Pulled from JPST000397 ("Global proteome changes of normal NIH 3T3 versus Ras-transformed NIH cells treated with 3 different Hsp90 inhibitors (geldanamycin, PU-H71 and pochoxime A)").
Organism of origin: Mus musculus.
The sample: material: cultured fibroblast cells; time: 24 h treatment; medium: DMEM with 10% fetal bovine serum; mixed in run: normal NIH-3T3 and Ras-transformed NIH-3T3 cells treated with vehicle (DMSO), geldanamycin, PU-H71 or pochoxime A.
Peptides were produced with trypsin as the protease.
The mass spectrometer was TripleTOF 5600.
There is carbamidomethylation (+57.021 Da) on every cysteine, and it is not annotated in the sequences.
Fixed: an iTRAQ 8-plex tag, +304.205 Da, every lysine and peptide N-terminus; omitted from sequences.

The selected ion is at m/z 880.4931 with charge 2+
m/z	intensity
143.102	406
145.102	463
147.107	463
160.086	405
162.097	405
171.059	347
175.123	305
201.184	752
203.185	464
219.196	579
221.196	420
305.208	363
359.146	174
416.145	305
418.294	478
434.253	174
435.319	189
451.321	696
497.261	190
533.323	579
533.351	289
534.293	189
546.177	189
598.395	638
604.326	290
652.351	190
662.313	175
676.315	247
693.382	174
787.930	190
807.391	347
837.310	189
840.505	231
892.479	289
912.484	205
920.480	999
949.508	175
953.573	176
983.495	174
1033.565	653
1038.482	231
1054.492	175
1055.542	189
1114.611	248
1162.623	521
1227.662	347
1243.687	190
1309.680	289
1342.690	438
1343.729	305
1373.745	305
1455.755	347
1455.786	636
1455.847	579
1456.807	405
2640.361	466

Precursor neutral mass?
1758.972 Da = 2 × (m/z − 1.00728).

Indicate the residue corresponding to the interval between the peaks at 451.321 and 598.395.
Gap 147.074: phenylalanine (F), residue mass 147.068.

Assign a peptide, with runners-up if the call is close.
IDCNLLEFK (confidence 0.99)

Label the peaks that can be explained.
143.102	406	unassigned
145.102	463	unassigned
147.107	463	unassigned
160.086	405	unassigned
162.097	405	unassigned
171.059	347	unassigned
175.123	305	unassigned
201.184	752	unassigned
203.185	464	unassigned
219.196	579	unassigned
221.196	420	unassigned
305.208	363	unassigned
359.146	174	unassigned
416.145	305	unassigned
418.294	478	b1+
434.253	174	unassigned
435.319	189	unassigned
451.321	696	y1+
497.261	190	unassigned
533.323	579	b2+
533.351	289	unassigned
534.293	189	unassigned
546.177	189	unassigned
598.395	638	y2+
604.326	290	unassigned
652.351	190	unassigned
662.313	175	unassigned
676.315	247	unassigned
693.382	174	unassigned
787.930	190	unassigned
807.391	347	b4+
837.310	189	unassigned
840.505	231	y4+
892.479	289	a5+
912.484	205	unassigned
920.480	999	b5+
949.508	175	unassigned
953.573	176	unassigned
983.495	174	unassigned
1033.565	653	b6+
1038.482	231	unassigned
1054.492	175	unassigned
1055.542	189	unassigned
1114.611	248	unassigned
1162.623	521	b7+
1227.662	347	y7+
1243.687	190	unassigned
1309.680	289	b8+
1342.690	438	y8+
1343.729	305	unassigned
1373.745	305	unassigned
1455.755	347	unassigned
1455.786	636	unassigned
1455.847	579	unassigned
1456.807	405	unassigned
2640.361	466	unassigned

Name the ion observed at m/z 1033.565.
The peak at m/z 1033.565 belongs to b6+, i.e. the first 6 residues (IDCNLL), charge 1+.

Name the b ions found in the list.
b1, b2, b4, b5, b6, b7 and b8.

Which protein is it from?
V-type proton ATPase subunit C 1 (Atp6v1c1, Q9Z1G3), residues 374 to 382.

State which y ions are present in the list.
y1, y2, y4, y7 and y8.